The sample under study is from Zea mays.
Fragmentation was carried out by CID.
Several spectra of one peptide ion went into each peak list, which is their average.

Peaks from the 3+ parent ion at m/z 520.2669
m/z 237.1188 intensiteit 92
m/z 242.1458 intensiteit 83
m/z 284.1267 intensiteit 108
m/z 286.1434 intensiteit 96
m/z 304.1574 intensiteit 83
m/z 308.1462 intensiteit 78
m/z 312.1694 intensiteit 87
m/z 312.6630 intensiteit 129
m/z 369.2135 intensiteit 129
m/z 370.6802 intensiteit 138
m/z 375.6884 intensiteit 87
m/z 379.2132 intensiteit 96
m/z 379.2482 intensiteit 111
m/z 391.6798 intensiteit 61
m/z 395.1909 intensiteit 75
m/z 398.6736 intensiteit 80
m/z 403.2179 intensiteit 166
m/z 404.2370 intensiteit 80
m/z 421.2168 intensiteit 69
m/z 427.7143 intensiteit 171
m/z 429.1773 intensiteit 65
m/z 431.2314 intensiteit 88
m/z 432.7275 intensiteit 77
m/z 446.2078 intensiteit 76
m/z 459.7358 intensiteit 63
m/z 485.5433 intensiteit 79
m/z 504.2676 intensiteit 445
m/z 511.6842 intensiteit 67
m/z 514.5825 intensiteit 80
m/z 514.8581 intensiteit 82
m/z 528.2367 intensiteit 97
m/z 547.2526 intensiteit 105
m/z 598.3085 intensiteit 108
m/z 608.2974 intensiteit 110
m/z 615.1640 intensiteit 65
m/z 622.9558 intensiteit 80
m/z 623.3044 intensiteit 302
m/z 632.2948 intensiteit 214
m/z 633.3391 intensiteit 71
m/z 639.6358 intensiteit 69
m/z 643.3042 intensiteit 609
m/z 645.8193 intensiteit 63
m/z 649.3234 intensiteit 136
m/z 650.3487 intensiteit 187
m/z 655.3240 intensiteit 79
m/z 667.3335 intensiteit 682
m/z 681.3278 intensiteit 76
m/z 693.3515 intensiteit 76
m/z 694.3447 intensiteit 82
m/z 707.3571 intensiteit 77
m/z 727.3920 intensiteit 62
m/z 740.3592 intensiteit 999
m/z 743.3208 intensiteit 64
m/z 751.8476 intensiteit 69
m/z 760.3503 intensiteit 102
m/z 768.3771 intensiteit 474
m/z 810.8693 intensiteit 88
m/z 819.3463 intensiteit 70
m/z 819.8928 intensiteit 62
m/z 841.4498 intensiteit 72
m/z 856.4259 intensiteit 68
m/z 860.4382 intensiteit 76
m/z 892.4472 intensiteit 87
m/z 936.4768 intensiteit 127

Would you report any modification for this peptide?
Nope.

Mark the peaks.
y2 (304.1574), y3 (403.2179), y4 (504.2676), y5 (667.3335), y6 (768.3771), y8 (936.4768), b3 (379.2482), b5 (623.3044), b5(2+) (312.1694), b8 (892.4472), b9(2+) (528.2367), y2-18 (286.1434), y5-18 (649.3234), y6-18(2+) (375.6884), y8-18(2+) (459.7358), y11-18(2+) (645.8193), parent-17(3+) (514.5825)

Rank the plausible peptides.
* LHKEDPATYTVER [confident, 99%]

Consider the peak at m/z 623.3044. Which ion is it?
The peak at m/z 623.3044 comes from b5, that is, the first 5 residues (LHKED), charge 1+.

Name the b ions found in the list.
b3, b5, b8 and b9.

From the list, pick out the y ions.
y2, y3, y4, y5, y6 and y8.